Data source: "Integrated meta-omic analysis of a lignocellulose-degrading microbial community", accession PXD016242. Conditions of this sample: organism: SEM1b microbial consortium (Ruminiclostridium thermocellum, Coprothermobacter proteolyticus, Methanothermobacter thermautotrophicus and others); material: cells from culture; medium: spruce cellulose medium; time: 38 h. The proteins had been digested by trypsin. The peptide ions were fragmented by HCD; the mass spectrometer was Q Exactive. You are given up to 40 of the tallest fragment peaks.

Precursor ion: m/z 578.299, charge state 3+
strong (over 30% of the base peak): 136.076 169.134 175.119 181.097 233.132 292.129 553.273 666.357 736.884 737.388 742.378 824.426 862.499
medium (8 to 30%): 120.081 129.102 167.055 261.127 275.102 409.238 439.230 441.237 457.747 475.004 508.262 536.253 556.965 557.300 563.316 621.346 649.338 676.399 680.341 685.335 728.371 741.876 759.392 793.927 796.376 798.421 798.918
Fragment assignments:
175.119,y1
439.230,y3
553.273,y4
666.357,y5
737.388,y6
824.426,y7
680.341,y11(2+)
736.884,y12(2+)
261.127,b2
796.376,b6
728.371,y12-NH3(2+)
233.132,a2
556.965,p-CH4SO(3+)
136.076,imm. Y
557.300,p-CH4SO(3+)+i
Peptide: M(ox)IINH(cam)NISALNTYR
Probability: 70%
Not ruled out: other, probability 30%
Neutral mass: 1731.875 Da